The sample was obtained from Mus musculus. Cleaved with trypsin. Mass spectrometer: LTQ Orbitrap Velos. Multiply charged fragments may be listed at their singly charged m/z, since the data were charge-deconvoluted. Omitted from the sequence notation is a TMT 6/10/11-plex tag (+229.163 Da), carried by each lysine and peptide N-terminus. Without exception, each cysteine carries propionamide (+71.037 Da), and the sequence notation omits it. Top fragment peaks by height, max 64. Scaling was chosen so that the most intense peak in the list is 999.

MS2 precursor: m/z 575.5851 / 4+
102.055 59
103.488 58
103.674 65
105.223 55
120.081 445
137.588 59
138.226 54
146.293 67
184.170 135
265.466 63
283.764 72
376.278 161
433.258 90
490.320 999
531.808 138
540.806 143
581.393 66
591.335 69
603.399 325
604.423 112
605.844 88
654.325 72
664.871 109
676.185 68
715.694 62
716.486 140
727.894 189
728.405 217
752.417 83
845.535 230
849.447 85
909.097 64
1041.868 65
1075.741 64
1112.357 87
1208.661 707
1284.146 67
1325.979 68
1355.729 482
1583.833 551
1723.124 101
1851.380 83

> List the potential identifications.
  TQHGVLSQQFVELINK (0.99)

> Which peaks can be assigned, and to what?
102.055 = E immonium; 120.081 = F immonium; 376.278 = y1; 433.258 = b6^2; 490.320 = y2; 531.808 = b8-H2O^2; 540.806 = b8^2; 603.399 = y3; 716.486 = y4; 727.894 = b11^2; 752.417 = b5; 845.535 = y5; 1208.661 = b9; 1355.729 = b10; 1583.833 = b12

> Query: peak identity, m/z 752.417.
m/z 752.417 represents b5, namely the first 5 residues (TQHGV), charge 1+.

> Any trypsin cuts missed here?
None were missed.

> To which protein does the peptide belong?
Syntaxin-4 (Stx4, P70452), residues 125 to 140.

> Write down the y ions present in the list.
y1, y2, y3, y4 and y5.